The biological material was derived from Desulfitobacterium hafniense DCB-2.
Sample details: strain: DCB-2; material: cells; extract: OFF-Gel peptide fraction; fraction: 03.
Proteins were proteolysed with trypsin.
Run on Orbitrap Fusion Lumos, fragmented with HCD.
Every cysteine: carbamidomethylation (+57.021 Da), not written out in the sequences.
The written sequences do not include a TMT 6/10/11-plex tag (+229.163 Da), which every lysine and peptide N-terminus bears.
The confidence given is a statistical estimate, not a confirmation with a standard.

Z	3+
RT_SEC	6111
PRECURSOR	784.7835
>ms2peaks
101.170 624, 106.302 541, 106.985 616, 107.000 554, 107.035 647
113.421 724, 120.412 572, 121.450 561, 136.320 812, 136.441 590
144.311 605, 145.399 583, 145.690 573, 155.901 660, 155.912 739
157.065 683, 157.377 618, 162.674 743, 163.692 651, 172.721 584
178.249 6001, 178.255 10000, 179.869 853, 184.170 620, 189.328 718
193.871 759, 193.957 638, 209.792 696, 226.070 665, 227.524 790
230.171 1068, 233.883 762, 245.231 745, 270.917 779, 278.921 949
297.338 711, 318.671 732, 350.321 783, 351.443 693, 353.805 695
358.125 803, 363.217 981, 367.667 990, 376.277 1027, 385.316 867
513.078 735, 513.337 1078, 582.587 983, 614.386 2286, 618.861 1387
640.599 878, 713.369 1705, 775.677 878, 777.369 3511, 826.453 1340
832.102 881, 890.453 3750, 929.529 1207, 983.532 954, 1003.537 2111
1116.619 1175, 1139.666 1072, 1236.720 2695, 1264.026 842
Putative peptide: AEAM(+15.99)EIIIPPLSQ(+0.98)VTHK 0.95
Modified residues: oxidation on M4 and deamidation on Q13
Error: +4.7 ppm
Bonds covered: 9 of 16
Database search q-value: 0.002
Taxon: Desulfitobacterium hafniense
Marked peaks: 376.277 -> y1, 513.337 -> y2, 614.386 -> y3, 929.529 -> y6, 1139.666 -> y8, 1236.720 -> y9, 618.861 -> y9++, 777.369 -> b5, 890.453 -> b6, 1003.537 -> b7, 1116.619 -> b8, 713.369 -> b5-CH4SO, 826.453 -> b6-CH4SO, 230.171 -> intact tag